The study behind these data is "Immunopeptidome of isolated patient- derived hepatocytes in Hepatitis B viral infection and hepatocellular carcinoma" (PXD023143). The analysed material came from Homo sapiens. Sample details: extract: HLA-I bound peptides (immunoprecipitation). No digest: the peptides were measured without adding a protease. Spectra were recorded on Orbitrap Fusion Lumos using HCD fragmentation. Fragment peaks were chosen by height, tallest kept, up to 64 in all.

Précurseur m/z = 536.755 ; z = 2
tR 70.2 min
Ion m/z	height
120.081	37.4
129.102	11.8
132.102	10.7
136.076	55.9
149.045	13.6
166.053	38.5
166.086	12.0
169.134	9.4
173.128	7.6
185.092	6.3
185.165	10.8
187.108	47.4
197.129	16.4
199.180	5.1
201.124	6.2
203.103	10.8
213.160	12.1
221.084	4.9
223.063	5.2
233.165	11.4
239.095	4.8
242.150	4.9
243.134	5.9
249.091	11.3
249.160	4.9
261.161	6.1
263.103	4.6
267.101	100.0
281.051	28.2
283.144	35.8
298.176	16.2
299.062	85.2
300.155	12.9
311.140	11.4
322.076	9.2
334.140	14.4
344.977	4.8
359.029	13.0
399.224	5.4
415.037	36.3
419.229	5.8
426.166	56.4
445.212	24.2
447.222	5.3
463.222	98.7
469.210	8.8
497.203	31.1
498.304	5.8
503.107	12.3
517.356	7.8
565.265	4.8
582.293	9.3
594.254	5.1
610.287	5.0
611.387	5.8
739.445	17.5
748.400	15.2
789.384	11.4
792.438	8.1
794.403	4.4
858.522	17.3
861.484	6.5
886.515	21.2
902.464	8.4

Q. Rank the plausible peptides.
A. YFDAIPVTM(ox) 0.99

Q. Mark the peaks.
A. {"120.081": "imm F", "136.076": "imm Y", "166.053": "y1", "169.134": "int. PV-CO", "173.128": "int. VT-CO", "197.129": "int. PV", "201.124": "int. VT", "203.103": "y2-CH4SO", "249.091": "y2-H2O", "263.103": "int. FD", "267.101": "y2", "283.144": "a2", "298.176": "int. PVT", "300.155": "int. DAI", "311.140": "b2", "334.140": "int. FDA", "399.224": "y4-CH4SO", "426.166": "b3", "445.212": "y4-H2O", "447.222": "int. FDAI", "463.222": "y4", "469.210": "a4", "497.203": "b4", "582.293": "a5", "610.287": "b5"}